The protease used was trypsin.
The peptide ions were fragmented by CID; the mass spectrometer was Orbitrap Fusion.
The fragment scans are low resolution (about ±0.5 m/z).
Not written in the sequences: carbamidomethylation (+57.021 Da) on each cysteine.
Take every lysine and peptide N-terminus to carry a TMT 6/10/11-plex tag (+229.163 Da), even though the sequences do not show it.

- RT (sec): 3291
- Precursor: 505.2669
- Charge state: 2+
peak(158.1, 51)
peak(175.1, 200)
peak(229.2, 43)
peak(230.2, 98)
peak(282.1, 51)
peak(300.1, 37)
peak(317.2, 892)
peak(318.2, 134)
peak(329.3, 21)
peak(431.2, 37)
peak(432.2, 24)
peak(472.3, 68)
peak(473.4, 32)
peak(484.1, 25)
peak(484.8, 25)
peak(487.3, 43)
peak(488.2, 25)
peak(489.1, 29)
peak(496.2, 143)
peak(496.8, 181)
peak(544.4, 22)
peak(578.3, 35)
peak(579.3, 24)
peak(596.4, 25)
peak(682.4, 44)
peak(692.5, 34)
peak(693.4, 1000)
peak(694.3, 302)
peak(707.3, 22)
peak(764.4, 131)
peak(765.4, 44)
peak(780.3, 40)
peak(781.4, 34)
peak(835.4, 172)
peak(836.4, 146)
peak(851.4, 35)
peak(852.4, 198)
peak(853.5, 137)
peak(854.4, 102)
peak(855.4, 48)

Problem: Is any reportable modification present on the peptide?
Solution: No modifications to list.

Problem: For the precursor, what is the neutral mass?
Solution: From (m/z − 1.00728) × 2 we get 1008.519 Da.

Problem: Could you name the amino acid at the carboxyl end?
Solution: Arginine, written R.

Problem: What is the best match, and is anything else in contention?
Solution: SNFDAAR
Chance of being right: 99%

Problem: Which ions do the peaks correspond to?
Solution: {"158.1": "y1-NH3", "175.1": "y1", "229.2": "y2-NH3", "300.1": "y3-NH3", "317.2": "y3 or b1", "431.2": "b2", "496.2": "precursor-H2O++", "578.3": "b3", "693.4": "y6", "694.3": "y6 isotope", "764.4": "b5", "765.4": "b5 isotope", "835.4": "b6"}